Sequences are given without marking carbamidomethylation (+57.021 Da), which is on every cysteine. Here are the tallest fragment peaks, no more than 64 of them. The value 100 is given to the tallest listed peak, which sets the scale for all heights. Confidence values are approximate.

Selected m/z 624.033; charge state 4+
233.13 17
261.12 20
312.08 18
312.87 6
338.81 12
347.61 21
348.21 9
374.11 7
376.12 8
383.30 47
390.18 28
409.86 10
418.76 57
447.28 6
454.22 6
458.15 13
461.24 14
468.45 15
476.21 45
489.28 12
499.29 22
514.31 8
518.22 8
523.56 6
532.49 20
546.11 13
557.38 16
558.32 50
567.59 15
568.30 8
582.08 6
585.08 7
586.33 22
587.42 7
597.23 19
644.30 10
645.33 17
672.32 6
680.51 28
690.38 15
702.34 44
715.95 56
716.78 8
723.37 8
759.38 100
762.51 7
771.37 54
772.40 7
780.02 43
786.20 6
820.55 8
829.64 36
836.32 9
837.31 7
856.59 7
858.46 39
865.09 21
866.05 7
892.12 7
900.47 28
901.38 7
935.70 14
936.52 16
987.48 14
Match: HSGGHFAAAVQAMDCETHSPQVR (very high, 99%)
Modifications: only the fixed ones
Share of listed intensity explained: 45%
Backbone bonds with an ion: 12 of 22
Residues the ladder does not order: S2-H5, M13-T17, P20-R23
Peak identities: 312.08 [b6^2], 347.61 [b7^2], 383.30 [b8^2], 418.76 [b9^2], 458.15 [b5-H2O], 468.45 [b10^2], 476.21 [b5], 499.29 [y4], 532.49 [b11^2], 557.38 [y9^2 or b16^3], 586.33 [y5], 587.42 [y5 13C], 680.51 [y11^2], 715.95 [y12^2], 723.37 [y6], 780.02 [y13^2], 786.20 [y22^3], 820.55 [y14-H2O^2], 829.64 [y14^2], 836.32 [b9], 865.09 [y15^2], 900.47 [y16^2]

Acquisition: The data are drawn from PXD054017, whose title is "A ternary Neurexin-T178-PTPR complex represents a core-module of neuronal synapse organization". Species in the dataset: Mus musculus and Rattus norvegicus. The sample: material: brain membrane fraction; treatment: affinity purification with anti-NRX1A; method: Orbitrap Elite, CID top10. Digestion of the proteins employed trypsin. Expect fragment mass errors of up to 0.5 m/z.